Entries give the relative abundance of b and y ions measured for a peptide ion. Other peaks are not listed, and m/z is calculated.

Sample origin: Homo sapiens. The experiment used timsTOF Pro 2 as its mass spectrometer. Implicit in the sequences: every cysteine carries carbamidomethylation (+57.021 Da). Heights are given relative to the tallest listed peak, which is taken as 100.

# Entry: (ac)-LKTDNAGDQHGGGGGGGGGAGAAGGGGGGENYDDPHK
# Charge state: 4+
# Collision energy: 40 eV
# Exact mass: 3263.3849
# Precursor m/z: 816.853
Peak m/z,rel. int.,ion
284.20,40,b2
381.22,39,y3
385.24,40,b3
444.70,53,y7^2
493.23,4,b9^2
496.25,77,y4
500.27,47,b4
566.24,66,y10^2
594.75,50,y11^2
611.28,39,y5
618.78,4,b12^2
623.26,100,y12^2
651.77,46,y13^2
675.81,38,b14^2
680.28,52,y14^2
685.35,40,b6
715.80,37,y15^2
732.83,47,b16^2
761.34,55,b17^2
818.36,61,b19^2
843.86,4,y19^2
853.88,58,b20^2
882.39,20,b21^2
888.38,55,y7
917.91,52,b22^2
953.43,57,b23^2
985.46,44,b9
1017.43,27,y8
1071.94,33,y27^2
1074.45,37,y9
1095.98,58,b28^2
1131.47,41,y10
1140.47,4,y28^2
1188.49,19,y11
1204.50,4,y29^2
1236.56,27,b12
1245.51,43,y12
1262.02,4,y30^2
1290.53,4,y31^2
1302.53,21,y13
1359.56,27,y14
1385.08,47,b33^2
1430.59,11,y15

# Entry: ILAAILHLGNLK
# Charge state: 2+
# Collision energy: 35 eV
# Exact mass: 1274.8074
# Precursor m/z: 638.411
Peak m/z,rel. int.,ion
227.18,72,b2
298.21,37,b3
369.25,30,b4
374.24,26,y3
431.26,55,y4
482.33,34,b5
544.35,30,y5
595.42,80,b6
681.40,100,y6
732.48,42,b7
794.49,63,y7
902.58,28,b9
907.57,39,y8
978.61,74,y9
1016.63,38,b10
1049.65,94,y10
1129.71,21,b11
1162.73,18,y11

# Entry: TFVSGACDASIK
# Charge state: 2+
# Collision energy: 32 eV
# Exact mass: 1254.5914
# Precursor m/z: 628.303
Peak m/z,rel. int.,ion
249.12,100,b2
348.19,77,b3
435.22,89,b4
693.32,49,y6
764.36,94,y7
821.38,76,y8
908.41,63,y9
1007.48,69,y10
1154.55,78,y11

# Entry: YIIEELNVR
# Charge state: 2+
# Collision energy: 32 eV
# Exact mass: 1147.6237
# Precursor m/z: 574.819
Peak m/z,rel. int.,ion
277.15,35,b2
388.23,37,y3
501.31,44,y4
630.36,54,y5
759.40,45,y6
761.41,59,b6
872.48,100,y7
985.57,39,y8

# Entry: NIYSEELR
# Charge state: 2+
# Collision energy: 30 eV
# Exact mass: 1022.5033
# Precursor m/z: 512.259
Peak m/z,rel. int.,ion
288.20,19,y2
391.20,16,b3
417.25,26,y3
546.29,12,y4
633.32,76,y5
796.38,100,y6
909.47,9,y7

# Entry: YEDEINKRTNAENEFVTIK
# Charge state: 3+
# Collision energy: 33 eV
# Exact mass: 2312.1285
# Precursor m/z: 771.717
Peak m/z,rel. int.,ion
408.14,26,b3
650.27,45,b5
775.42,33,y13^2
832.44,65,y14^2
850.47,58,y7
853.88,56,b14^2
888.98,48,y15^2
927.42,53,b15^2
953.51,26,y16^2
976.95,100,b16^2
979.51,38,y8
1011.02,94,y17^2
1075.54,36,y18^2

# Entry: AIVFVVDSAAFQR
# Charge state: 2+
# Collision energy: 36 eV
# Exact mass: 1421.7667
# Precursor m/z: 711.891
Peak m/z,rel. int.,ion
175.12,3,y1
284.20,50,b3
303.18,36,y2
431.27,43,b4
450.25,40,y3
521.28,18,y4
530.33,48,b5
592.32,34,y5
629.40,35,b6
679.35,54,y6
744.43,45,b7
794.38,99,y7
893.45,100,y8
973.54,20,b10
992.52,35,y9
1139.58,27,y10
1238.65,27,y11

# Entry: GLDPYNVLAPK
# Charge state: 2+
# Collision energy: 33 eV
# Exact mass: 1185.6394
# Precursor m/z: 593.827
Peak m/z,rel. int.,ion
286.14,73,b3
428.29,73,y4
527.36,88,y5
641.40,100,y6
804.46,56,y7
901.51,97,y8
1016.54,73,y9